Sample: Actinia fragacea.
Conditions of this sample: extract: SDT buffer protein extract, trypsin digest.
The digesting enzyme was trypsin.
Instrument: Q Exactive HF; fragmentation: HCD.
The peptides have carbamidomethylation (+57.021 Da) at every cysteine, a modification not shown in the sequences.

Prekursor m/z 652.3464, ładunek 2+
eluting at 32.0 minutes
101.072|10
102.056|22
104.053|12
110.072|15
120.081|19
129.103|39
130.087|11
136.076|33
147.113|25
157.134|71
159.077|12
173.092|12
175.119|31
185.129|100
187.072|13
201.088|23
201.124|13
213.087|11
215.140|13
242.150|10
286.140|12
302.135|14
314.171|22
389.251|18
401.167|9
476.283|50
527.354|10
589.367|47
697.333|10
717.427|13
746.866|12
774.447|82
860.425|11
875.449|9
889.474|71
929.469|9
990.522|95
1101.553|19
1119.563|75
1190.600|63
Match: IAETDGQLSTLR - 0.99
Modifications: none | Formula: C54H94N16O21 | Theoretical neutral mass: 1302.6779 Da | Mass error: +0.2 ppm | Explained intensity: 76% | Bonds covered: 10 of 11 | Protein: peptidylprolyl isomerase (LOC116308236, A0A6P8J4C0) | Residues: 670-681 | Precursor neutral mass: 1302.678 Da
Labelled peaks:
Imm-Q 101.072
Imm-E 102.056
a2 157.134
internal AE-CO 173.092
y1 175.119
b2 185.129
internal AE 201.088
internal LS 201.124
internal TL 215.140
internal QL 242.150
internal AET 302.135
b3 314.171
y3 389.251
y4 476.283
y5 589.367
y6 717.427
y7 774.447
y8 889.474
y9 990.522
y10-H2O 1101.553
y10 1119.563
y11 1190.600